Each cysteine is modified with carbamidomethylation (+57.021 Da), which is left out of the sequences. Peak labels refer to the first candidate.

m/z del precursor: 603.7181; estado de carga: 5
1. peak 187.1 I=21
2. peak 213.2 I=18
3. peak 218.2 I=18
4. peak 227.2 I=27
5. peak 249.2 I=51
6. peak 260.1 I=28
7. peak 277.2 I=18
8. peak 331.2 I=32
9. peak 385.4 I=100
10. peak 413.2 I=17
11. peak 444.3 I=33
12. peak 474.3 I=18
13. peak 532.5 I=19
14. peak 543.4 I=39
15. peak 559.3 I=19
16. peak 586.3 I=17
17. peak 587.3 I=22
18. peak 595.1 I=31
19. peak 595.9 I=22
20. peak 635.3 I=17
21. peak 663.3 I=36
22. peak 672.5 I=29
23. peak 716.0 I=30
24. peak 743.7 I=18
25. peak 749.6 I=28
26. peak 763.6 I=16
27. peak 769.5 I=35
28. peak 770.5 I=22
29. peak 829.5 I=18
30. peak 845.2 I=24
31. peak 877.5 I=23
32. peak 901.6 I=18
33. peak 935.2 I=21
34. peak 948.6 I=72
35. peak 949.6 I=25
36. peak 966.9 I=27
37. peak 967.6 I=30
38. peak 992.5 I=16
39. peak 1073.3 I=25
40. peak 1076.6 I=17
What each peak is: 218.2 y2 +AK; 331.2 y3 +L; 444.3 y4 +L; 543.4 y5 +V; 672.5 y6 +E; 769.5 y7 +P; 385.4 y7++; 277.2 b2 +LY; 845.2 b14++; 901.6 b15++ +I; 966.9 b16++ +M; 1073.3 b18++ +PD; 716.0 b18+++; 749.6 b19+++ +T; 249.2 a2; 770.5 y7 isotope
First choice: LYTEAWDKDKTTVHIMPDTPEVLLAK, probability 90%
Modified residues: none
Chemical formula: C137H216N32O42S
Error: +2.3 ppm
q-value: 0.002
Species: Homo sapiens
Residues the ladder does not order: L1-Y2, T3-H14, P17-D18, A25-K26

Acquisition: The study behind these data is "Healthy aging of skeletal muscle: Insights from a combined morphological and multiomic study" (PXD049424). Organism: Homo sapiens. The protease here was trypsin. Instrument: Orbitrap Fusion Lumos; fragmentation: HCD. Fragments were measured at unit resolution, so match them within 0.5 m/z.